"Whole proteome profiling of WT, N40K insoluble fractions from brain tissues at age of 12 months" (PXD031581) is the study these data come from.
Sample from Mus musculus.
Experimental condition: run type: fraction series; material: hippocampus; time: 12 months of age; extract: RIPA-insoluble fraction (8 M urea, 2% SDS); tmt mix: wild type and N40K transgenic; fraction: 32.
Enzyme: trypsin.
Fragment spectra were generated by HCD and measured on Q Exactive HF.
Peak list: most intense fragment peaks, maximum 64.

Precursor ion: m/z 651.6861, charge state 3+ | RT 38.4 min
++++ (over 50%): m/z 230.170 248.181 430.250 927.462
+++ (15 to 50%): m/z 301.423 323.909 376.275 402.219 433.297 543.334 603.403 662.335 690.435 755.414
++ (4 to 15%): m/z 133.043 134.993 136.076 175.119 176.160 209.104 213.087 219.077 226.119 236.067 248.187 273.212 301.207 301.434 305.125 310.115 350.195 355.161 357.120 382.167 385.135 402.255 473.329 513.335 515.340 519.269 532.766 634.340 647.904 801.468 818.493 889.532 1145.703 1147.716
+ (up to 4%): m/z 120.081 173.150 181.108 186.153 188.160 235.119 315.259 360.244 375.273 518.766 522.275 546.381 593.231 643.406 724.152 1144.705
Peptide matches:
  (+229.16)-AELPN(+0.98)GDHAQSGLGK(+229.16) 0.98
Modified residues: a TMT 6/10/11-plex tag on the N-terminus, deamidation on N5 and a TMT 6/10/11-plex tag on K15 | Explained intensity: 56% | Bond coverage: 12 of 14 | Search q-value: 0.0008 | From protein: Brefeldin A-inhibited guanine nucleotide-exchange protein 2 (Arfgef2, A2A5R2) | Location: 248-262 | Species: Mus musculus | Neutral mass: 1952.036 Da | Residues the ladder does not order: P4-N5, G6-D7
Matched peaks: internal HA-CO at 181.108, internal HA at 209.104, internal PN(+0.98) at 213.087, whole tag at 230.170, a1 at 273.212, b1 at 301.207, internal GDH at 310.115, y1 at 376.275, internal PN(+0.98)GD at 385.135, a2 at 402.255, b2 at 430.250, y2 at 433.297, a3 at 515.340, b8^2+ at 532.766, b3 at 543.334, y3 at 546.381, internal PN(+0.98)GDHA at 593.231, y4 at 603.403, y5 at 690.435, b5 at 755.414, y6-NH3 at 801.468, y6 at 818.493, y7 at 889.532, b7 at 927.462